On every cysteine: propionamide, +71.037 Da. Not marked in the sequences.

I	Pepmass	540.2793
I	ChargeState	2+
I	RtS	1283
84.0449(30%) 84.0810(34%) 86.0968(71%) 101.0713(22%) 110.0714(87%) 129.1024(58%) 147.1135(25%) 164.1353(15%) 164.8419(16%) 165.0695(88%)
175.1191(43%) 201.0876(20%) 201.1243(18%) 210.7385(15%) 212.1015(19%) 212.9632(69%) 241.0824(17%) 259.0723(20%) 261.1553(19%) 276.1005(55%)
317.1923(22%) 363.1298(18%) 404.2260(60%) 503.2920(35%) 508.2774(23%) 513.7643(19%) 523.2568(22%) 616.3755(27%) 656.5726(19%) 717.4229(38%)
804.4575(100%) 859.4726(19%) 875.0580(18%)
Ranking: {"M(ox)QSTLVSAAR": 0.99}
Modifications: oxidation on M1
Molecular formula: C43H78N14O16S
Precursor error: -0.0 ppm
Matched intensity: 50%
Cleavages seen: 7 of 9
Stretches of unproven order: M1-Q2
Fragment ions:
- imm. Q-NH3, 84.0449
- imm. L/I, 86.0968
- imm. Q, 101.0713
- y1, 175.1191
- b2-CH4SO, 212.1015
- b2-NH3, 259.0723
- b2, 276.1005
- y3, 317.1923
- b3, 363.1298
- y4, 404.2260
- y5, 503.2920
- precursor-CH4SO++, 508.2774
- y6, 616.3755
- y7, 717.4229
- y8, 804.4575

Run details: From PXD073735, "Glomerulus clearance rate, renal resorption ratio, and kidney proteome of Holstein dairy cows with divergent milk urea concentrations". The material is from Bos taurus. The study asks why Holstein dairy cows with high milk urea concentrations have lower renal clearance of urea, uric acid and creatinine. It compares renal clearance and the kidney cortex and medulla proteome of 9 high-milk-urea cows with 9 low-milk-urea cows kept on the same diet. Sample conditions: strain: German Holstein; material: kidney cortex and medulla; medium: total mixed ration, 15% crude protein. Proteolysis was carried out with trypsin. Instrument of acquisition: Q Exactive HF.